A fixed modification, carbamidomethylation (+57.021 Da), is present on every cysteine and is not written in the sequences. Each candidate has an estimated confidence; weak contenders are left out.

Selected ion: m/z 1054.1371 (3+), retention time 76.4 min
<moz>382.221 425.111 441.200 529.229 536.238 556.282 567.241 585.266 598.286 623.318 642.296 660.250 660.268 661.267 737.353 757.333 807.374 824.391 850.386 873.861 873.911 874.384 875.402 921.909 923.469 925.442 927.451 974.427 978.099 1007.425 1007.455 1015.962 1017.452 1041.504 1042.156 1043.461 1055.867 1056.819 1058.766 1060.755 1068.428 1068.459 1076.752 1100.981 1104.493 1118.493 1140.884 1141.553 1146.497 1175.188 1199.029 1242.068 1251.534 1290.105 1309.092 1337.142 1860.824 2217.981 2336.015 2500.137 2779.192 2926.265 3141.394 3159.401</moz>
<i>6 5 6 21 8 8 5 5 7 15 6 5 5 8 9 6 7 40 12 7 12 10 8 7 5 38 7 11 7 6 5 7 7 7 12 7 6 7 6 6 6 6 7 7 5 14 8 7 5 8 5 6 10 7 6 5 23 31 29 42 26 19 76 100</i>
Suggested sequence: DIDNAMPWDKIDPADYSTWTSNQNFSK via the M+1 peak
Confidence: strong
Calculated monoisotopic mass: 3158.3927 Da | Order not fixed by the main ion series: D1-A5, W8-Y16, T18-W19, Q23-N24, S26-K27
Fragment assignments: 529.23 -> b5, 623.32 -> y5, 660.27 -> b6, 661.27 -> b6 13C, 737.35 -> y6, 757.33 -> b7, 807.37 -> y7-NH3, 824.39 -> y7, 921.91 -> b16-H2O²⁺, 925.44 -> y8, 974.43 -> b17²⁺, 1015.96 -> b18-H2O²⁺, 1242.07 -> y21-NH3²⁺, 1860.82 -> b16, 2217.98 -> b19-NH3, 2336.02 -> b20, 2500.14 -> y21, 2779.19 -> b24, 2926.27 -> b25, 3159.40 -> precursor

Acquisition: The sample under study is from Flavobacterium johnsoniae. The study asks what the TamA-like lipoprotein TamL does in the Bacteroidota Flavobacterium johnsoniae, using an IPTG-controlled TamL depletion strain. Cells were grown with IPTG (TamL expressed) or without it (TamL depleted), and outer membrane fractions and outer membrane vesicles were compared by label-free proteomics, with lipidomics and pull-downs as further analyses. Conditions of this sample: medium: CYE medium. Enzyme used for proteolysis: trypsin. MS/MS acquired on timsTOF Pro.